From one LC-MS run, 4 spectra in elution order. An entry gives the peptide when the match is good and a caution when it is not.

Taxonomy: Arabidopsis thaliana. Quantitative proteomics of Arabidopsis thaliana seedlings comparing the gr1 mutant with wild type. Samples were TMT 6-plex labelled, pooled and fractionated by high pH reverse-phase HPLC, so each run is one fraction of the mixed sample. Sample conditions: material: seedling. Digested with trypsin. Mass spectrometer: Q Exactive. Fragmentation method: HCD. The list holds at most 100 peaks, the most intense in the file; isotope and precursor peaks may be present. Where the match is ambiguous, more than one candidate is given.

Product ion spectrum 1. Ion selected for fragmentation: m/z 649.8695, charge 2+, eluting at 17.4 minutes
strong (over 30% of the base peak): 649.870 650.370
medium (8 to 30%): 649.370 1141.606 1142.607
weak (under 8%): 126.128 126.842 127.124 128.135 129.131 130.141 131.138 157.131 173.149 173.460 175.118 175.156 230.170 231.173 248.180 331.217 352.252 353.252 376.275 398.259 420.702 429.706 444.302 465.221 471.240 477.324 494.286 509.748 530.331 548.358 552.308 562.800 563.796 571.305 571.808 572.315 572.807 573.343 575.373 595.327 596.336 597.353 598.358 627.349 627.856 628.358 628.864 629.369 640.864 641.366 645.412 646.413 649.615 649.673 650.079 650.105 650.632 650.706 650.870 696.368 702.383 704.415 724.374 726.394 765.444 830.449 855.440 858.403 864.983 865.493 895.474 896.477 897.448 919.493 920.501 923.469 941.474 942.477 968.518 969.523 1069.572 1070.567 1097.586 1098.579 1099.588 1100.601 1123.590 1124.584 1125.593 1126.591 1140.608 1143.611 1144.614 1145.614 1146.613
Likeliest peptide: (tmt)-TLEEAGAK(tmt) plus a sodium ion in place of a proton (+21.982 Da), site not determined
Probability: 40%
Runners-up: none in contention
Peak identities: 649.87 = p 2+, 650.37 = p 2+ isotope, 650.87 = p 2+ 2nd isotope, 126.13 = reporter ion, 127.12 = reporter ion, 128.14 = reporter ion, 130.14 = reporter ion, 131.14 = reporter ion, 129.13 = reporter ion, 230.17 = intact tag, 640.86 = p-H2O 2+, 641.37 = p-H2O 2+ isotope, 726.39 = y5, 376.28 = y1, 724.37 = b4, 575.37 = y4, 968.52 = y7, 573.34 = b3, 696.37 = a4, 969.52 = y7 isotope, 923.47 = b7, 331.22 = b1, 855.44 = y6, 231.17 = intact tag isotope, 444.30 = b2

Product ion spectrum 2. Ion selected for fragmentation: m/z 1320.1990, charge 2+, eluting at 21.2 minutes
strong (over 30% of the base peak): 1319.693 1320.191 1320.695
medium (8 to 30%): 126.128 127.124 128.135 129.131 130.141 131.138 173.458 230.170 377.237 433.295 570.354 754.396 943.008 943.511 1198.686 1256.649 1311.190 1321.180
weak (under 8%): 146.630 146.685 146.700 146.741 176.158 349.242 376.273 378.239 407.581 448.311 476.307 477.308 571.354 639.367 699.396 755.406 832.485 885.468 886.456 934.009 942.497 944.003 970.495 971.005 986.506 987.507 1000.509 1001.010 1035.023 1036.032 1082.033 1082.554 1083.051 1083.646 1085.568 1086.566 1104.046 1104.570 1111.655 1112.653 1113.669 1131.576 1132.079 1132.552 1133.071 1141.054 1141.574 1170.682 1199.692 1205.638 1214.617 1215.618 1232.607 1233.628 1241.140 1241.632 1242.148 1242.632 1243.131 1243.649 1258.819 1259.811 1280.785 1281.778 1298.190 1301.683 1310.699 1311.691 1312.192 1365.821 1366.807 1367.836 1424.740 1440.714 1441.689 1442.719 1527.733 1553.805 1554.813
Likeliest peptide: (tmt)-FVYDK(tmt)SPEEVTGEEHGK(tmt) with an M+1 precursor
Probability: 99%
Runners-up: none in contention
Peak identities: 1320.19 = p 2+ isotope, 1320.70 = p 2+ 2nd isotope, 1319.69 = p 2+, 230.17 = intact tag, 131.14 = reporter ion, 130.14 = reporter ion, 129.13 = reporter ion, 943.01 = y13 2+, 127.12 = reporter ion, 126.13 = reporter ion, 754.40 = b4, 128.14 = reporter ion, 433.30 = y2, 570.35 = y3, 943.51 = y13 2+ isotope, 377.24 = b1, 1198.69 = b6, 1311.19 = p-H2O 2+ isotope, 1310.70 = p-H2O 2+, 1440.71 = y11, 755.41 = b4 isotope, 476.31 = b2, 1111.66 = b5, 1311.69 = p-H2O 2+ 2nd isotope, 986.51 = y7, 885.47 = y6, 1199.69 = b6 isotope, 699.40 = y4, 1132.08 = b16 2+, 376.27 = y1, 1527.73 = y12, 1085.57 = y8, 1112.65 = b5 isotope, 1170.68 = a6, 1035.02 = b14 2+, 571.35 = y3 isotope, 1131.58 = y16 2+, 987.51 = y7 isotope, 1082.03 = y15 2+, 639.37 = b3, 970.50 = b13 2+, 349.24 = a1, 1553.81 = b9, 1312.19 = p-H2O 2+ 3rd isotope, 477.31 = b2 isotope, 1215.62 = y9 isotope, 1214.62 = y9, 378.24 = b1 isotope, 448.31 = a2, 1000.51 = y14 2+, 1001.01 = y14 2+ isotope, 1554.81 = b9 isotope, 971.01 = b13 2+ isotope, 934.01 = y13-H2O 2+, 1086.57 = y8 isotope

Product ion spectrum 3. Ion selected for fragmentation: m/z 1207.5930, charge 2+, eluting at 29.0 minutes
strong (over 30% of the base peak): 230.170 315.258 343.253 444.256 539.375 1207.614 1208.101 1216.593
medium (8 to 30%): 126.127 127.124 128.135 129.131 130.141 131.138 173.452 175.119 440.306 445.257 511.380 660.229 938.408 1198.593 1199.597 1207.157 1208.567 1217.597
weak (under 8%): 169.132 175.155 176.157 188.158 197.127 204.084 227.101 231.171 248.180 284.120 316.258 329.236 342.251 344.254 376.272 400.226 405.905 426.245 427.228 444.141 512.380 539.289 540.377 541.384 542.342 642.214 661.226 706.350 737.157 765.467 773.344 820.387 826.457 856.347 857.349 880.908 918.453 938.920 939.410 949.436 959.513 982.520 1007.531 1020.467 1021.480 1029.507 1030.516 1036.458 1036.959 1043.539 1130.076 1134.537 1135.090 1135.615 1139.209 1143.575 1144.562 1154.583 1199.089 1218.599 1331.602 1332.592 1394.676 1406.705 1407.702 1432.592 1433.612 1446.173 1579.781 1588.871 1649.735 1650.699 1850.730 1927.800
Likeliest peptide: (tmt)-LPVPEGC(cam)TDPVAENFDPTAR
Probability: 99%
Runners-up: none in contention
Taxon: Arabidopsis thaliana
Peak identities: 444.26 = y4, 1216.59 = y11, 230.17 = intact tag, 343.25 = b1, 315.26 = a1, 539.38 = b3, 1217.60 = y11 isotope, 1198.59 = b9, 511.38 = a3, 131.14 = reporter ion, 660.23 = internal-PEGC(cam)TD, 126.13 = reporter ion, 440.31 = b2, 1199.60 = b9 isotope, 130.14 = reporter ion, 445.26 = y4 isotope, 129.13 = reporter ion, 128.14 = reporter ion, 127.12 = reporter ion, 175.12 = y1, 938.41 = y17 2+, 540.38 = b3 isotope, 820.39 = y7, 1020.47 = y9, 765.47 = b5, 427.23 = y4-NH3, 344.25 = b1 isotope, 169.13 = internal-PV-CO, 1218.60 = y11 2nd isotope, 1331.60 = y12, 426.25 = y4-H2O, 1649.74 = y15, 227.10 = internal-PE, 949.44 = y8, 231.17 = intact tag isotope, 1021.48 = y9 isotope, 512.38 = a3 isotope, 197.13 = internal-PV, 1036.96 = y19 2+ isotope, 541.38 = b3 2nd isotope, 982.52 = b7, 1036.46 = y19 2+, 706.35 = y6

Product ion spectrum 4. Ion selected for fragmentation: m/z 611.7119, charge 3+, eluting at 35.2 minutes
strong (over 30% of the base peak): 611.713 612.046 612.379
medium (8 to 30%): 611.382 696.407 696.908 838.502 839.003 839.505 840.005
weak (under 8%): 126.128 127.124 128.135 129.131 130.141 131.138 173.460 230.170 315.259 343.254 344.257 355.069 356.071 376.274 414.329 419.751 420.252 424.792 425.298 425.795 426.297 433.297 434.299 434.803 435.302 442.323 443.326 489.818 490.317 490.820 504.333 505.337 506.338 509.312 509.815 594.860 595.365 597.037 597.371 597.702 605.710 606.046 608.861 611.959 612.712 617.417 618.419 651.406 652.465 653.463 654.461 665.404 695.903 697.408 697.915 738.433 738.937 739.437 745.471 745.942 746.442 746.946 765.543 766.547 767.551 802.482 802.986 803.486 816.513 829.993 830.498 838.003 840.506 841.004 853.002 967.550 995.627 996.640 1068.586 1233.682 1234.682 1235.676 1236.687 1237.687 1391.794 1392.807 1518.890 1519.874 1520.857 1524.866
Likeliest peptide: no confident match